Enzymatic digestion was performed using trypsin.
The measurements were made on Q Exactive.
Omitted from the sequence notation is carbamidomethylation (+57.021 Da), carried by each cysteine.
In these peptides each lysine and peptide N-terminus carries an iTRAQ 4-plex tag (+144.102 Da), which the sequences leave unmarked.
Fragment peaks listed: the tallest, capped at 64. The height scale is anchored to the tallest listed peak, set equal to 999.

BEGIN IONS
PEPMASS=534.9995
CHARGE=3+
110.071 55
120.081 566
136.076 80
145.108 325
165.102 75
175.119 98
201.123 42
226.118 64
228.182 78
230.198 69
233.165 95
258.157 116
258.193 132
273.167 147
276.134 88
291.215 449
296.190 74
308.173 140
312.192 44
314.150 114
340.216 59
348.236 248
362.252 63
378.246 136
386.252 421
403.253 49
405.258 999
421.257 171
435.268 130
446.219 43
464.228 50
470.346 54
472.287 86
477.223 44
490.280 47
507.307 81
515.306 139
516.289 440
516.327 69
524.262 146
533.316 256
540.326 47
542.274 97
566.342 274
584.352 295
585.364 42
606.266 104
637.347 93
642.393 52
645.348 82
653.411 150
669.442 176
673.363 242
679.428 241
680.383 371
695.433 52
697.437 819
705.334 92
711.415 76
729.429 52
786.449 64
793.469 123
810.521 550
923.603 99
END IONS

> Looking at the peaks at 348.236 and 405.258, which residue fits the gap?
For a gap of 57.022, the match is glycine (G), with residue mass 57.021.

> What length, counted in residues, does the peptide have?
Number of residues: 12.

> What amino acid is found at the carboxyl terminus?
K (lysine).

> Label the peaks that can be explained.
291.215 y1 +K | 348.236 y2 +G | 405.258 y3 +G | 533.316 y4 +Q | 680.383 y5 +F | 793.469 y6 +L | 273.167 b1 +Q | 386.252 b2 +L | 584.352 b4 +PT | 697.437 b5 +L | 810.521 b6 +I | 923.603 b7 +L | 515.306 y4-H2O | 516.289 y4-NH3 | 566.342 b4-H2O | 679.428 b5-H2O | 669.442 a5 | 276.134 internal FQ | 312.192 internal LPT | 120.081 Imm-F | 145.108 cleaved tag

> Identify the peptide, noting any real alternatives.
QLPTLILFQGGK (99%)

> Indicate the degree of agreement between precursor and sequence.
The calculated m/z equals 534.9989; accordingly, the error equals +1.1 ppm.

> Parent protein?
Thioredoxin-related transmembrane protein 2 (Tmx2, Q9D710), residues 216 to 227.

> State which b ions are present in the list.
b1, b2, b4, b5, b6 and b7.